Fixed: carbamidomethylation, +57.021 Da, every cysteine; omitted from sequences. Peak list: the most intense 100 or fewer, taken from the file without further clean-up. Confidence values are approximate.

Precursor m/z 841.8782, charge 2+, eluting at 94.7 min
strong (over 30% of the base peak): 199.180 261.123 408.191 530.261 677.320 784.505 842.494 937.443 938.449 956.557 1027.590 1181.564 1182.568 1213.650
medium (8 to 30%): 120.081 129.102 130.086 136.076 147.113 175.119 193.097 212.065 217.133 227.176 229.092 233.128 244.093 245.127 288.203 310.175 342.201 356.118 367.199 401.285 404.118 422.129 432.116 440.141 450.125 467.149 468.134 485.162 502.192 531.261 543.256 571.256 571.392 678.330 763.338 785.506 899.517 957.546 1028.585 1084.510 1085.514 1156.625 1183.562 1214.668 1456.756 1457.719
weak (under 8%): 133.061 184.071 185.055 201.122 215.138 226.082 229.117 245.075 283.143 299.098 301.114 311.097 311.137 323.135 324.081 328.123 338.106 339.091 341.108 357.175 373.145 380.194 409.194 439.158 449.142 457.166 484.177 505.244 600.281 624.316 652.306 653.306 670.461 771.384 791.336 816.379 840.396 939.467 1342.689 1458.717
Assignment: GSNNEPFPYFYGYK
Conf.: 0.99
Elemental formula: C81H103N17O23 | Calculated mass: 1681.7413 Da | Backbone bonds with an ion: 9 of 13 | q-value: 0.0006
Peak annotations:
120.081: imm(F)
129.102: y(1)-H2O
130.086: y(1)-NH3
136.076: imm(Y)
147.113: y(1)
310.175: y(2)
356.118: b(4)-NH3
367.199: y(3)
373.145: b(4)
408.191: internal-FPY
409.194: internal-FPY isotope
484.177: b(5)-H2O
485.162: b(5)-NH3
502.192: b(5)
505.244: internal-PFPY
530.261: y(4)
531.261: y(4) isotope
571.256: internal-PYFY
652.306: internal-PFPYF
677.320: y(5)
678.330: y(5) isotope
791.336: internal-PYFYGY
937.443: y(7)
938.449: y(7) isotope
939.467: y(7) 2nd isotope
1084.510: y(8)
1085.514: y(8) isotope
1181.564: y(9)
1182.568: y(9) isotope
1183.562: y(9) 2nd isotope
Apparently also in the isolation window: LLDQGEAGDNVGLLLR, charge 2, m/z 841.96; its peaks: y(1) 175.119, b(2) 227.176, y(2) 288.203, b(3) 342.201, y(3) 401.285, y(5) 571.392, y(6) 670.461, y(7) 784.505, y(8) 899.517, y(9) 956.557, y(10) 1027.590, y(11) 1156.625, y(12) 1213.650

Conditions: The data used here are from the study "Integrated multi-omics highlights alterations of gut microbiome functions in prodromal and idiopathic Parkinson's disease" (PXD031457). Multi-omics study (metagenomics, metatranscriptomics, metabolomics and metaproteomics) of fecal microbiomes from people with Parkinson's disease, people with idiopathic REM sleep behaviour disorder (a prodrome of Parkinson's disease) and healthy controls. These runs are label-free metaproteomics of stool samples, aimed at functional differences of the gut microbiome between the groups. Experimental condition: organism: human gut metagenome; material: feces. Proteolysis: trypsin. Which instrument? Q Exactive HF.